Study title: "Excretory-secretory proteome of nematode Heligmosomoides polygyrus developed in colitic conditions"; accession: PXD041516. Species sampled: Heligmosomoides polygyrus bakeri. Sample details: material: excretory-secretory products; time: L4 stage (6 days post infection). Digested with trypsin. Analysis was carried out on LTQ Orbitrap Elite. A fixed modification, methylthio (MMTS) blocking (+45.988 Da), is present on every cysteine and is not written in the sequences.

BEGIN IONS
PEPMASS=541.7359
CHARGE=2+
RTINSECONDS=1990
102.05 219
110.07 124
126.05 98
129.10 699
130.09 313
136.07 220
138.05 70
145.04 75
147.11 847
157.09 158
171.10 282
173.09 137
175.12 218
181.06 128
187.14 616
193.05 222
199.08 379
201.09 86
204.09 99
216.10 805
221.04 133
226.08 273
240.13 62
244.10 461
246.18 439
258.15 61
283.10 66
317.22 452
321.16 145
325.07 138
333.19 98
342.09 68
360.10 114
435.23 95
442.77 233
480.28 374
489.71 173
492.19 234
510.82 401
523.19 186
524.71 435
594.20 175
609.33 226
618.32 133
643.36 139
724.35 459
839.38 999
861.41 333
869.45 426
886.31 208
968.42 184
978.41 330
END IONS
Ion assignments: 147.11 is y1 +K, 246.18 is y2 +V, 317.22 is y3 +A, 480.28 is y4 +Y, 609.33 is y5 +E, 724.35 is y6 +D, 839.38 is y7 +D, 968.42 is y8 +E, 130.09 is y1-17, 226.08 is b2-18, 342.09 is b3-17, 216.10 is a2, 360.10 is internal EDD, 102.05 is Imm-E
Top hit: NEDDEYAVK (99%)
Modified residues: none | Molecular formula: C45H67N11O20 | Calculated mass: 1081.4564 Da | Precursor error: +0.8 ppm | Intensity explained: 41% | Bonds covered: 8 of 8 | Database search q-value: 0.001 | From protein: Tubulin-specific chaperone A (HPBE_LOCUS13874, A0A183FYV8) | Protein positions: 47-55 | Protein's organism: Heligmosomoides polygyrus | Neutral mass: 1081.457 Da | Order taken from the database: none